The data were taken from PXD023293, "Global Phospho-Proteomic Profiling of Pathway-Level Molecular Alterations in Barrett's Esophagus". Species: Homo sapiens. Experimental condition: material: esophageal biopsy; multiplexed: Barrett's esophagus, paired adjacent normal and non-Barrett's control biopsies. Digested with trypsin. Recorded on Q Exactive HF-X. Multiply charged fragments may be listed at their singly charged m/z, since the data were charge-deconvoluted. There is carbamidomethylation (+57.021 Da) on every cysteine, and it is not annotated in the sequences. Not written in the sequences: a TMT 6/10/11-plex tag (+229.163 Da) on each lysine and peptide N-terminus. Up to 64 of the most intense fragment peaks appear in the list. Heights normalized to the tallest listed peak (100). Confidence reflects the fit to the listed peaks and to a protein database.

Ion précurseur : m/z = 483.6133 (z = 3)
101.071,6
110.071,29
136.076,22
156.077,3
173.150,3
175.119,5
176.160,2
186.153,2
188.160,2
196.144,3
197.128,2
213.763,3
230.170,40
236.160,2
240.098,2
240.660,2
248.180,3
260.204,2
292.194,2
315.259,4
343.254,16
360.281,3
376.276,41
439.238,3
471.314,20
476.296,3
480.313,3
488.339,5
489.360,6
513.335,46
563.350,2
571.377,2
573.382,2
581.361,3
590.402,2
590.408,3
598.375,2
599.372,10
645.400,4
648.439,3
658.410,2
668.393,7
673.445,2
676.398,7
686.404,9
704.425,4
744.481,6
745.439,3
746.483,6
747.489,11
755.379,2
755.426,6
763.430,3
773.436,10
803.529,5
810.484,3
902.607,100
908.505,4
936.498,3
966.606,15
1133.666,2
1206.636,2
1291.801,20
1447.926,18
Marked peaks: 513.34 is y2 | 376.28 is y1 | 230.17 is whole tag | 110.07 is immonium H | 136.08 is immonium Y | 471.31 is b2 | 343.25 is b1 | 773.44 is b5 | 599.37 is b3 | 686.40 is b4 | 676.40 is y3 | 668.39 is b4-H2O | 755.43 is b5-H2O | 101.07 is immonium Q | 908.51 is a6 | 315.26 is a1 | 763.43 is y4 | 745.44 is a5 | 581.36 is b3-H2O | 936.50 is b6 | 571.38 is a3 | 658.41 is a4
First choice: LQQSSYHK
Estimated confidence: 99%
Other candidates: none
Mods: only the fixed ones
Precursor mass error: -0.6 ppm
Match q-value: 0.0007
From protein: Structural maintenance of chromosomes protein 2 (SMC2, O95347)
Protein positions: 733-740
Taxon: Homo sapiens
Residues whose order the peaks leave open: none